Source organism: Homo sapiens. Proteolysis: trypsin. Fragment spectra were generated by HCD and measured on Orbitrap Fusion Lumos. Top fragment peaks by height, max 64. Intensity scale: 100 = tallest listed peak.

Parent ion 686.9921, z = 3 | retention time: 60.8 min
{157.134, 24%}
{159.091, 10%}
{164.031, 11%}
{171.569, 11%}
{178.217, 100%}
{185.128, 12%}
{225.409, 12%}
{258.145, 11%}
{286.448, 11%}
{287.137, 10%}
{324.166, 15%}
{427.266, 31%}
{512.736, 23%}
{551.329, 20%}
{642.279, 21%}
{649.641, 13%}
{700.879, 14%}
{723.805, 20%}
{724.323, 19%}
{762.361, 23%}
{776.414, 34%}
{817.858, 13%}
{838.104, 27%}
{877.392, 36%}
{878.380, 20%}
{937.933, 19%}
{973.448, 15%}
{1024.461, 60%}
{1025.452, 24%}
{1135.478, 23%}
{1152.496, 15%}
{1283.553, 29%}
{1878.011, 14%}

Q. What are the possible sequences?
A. LAK[GG]WYMQFDDDEKQK 99%

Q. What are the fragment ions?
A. 324.166 y5++; 762.361 y6; 877.392 y7; 1024.461 y8; 512.736 y8++; 1152.496 y9; 1283.553 y10; 642.279 y10++; 723.805 y11++; 937.933 y13++; 973.448 y14++; 185.128 b2; 427.266 b3; 776.414 b5; 258.145 y2-NH3; 1135.478 y9-NH3; 157.134 a2; 159.091 W immonium

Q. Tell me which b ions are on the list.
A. b2, b3 and b5.

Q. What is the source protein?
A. AP-2 complex subunit sigma (AP2S1, P53680), residues 16 to 30.

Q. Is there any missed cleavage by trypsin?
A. 1 missed: after K13.